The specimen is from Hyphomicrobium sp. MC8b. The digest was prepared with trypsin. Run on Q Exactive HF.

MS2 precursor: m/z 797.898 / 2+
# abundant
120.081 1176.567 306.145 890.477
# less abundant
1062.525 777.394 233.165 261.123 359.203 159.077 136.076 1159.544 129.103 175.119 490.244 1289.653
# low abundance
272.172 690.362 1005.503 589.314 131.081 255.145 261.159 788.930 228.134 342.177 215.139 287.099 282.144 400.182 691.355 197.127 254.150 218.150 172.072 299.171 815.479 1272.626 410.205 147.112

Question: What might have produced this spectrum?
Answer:
#1 SAFINGDLSTVMSPR 99%

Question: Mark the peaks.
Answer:
120.081,imm. F
1176.567,y11
306.145,b3
890.477,y8
1062.525,y10
777.394,y7
233.165,int. FI-CO
359.203,y3
159.077,b2
1159.544,y11-NH3
175.119,y1
490.244,y4
1289.653,y12
272.172,y2
690.362,y6
1005.503,y9
589.314,y5
131.081,a2
255.145,y2-NH3
261.159,int. FI
228.134,int. IN
342.177,y3-NH3
287.099,int. NGD
400.182,int. INGD
172.072,int. NG
1272.626,y12-NH3

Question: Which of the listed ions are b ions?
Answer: b2 and b3.

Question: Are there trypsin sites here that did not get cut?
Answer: No site was missed.